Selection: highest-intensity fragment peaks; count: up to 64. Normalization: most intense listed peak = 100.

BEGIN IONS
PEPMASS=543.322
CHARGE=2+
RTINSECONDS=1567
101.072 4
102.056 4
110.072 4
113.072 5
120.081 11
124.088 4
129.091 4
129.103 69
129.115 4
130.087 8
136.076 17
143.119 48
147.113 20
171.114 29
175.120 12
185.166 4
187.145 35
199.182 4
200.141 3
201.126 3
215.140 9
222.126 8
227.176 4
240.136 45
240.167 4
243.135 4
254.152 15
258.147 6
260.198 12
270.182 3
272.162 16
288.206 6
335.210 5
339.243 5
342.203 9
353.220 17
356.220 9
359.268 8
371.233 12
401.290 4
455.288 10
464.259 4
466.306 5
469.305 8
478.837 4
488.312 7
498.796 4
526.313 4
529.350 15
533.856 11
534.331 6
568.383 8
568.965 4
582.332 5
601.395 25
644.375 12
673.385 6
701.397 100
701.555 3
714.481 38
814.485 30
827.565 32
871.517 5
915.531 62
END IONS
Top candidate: AVTLGDQIIR
Chance of being right: 99%
Chemical formula: C47H84N14O15
Measured neutral mass: 1084.629 Da
Ions assigned: y1+ = 175.120 | y2+ = 288.206 | y3+ = 401.290 | y4+ = 529.350 | y5+ = 644.375 | y6+ = 701.397 | y7+ = 814.485 | y8+ = 915.531 | b2+ = 171.114 | b3+ = 272.162 | y9-H2O++ = 498.796 | b3-H2O+ = 254.152 | a2+ = 143.119 | Imm-Q = 101.072 | Imm-R = 129.115
Apparently also in the isolation window: EKIILEVIK, 2+, precursor 542.86. Ions: y1+ = 147.113 | b2+ = 258.147 | y2+ = 260.198 | y3+ = 359.268 | b3+ = 371.233 | y4+ = 488.312 | y5+ = 601.395 | y6+ = 714.481 | y7+ = 827.565

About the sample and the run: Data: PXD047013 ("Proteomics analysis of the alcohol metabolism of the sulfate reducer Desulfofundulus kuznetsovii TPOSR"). Sample: Desulfofundulus sp. TPOSR. Sample details: strain: TPOSR (DSM 110707); genome: GCF_011393055.1; material: cells; treatment: lactate (20 mM) as electron donor; time: mid-exponential phase. Digestion was done with trypsin. The instrument in this experiment was Orbitrap Exploris 480; ions were fragmented by HCD.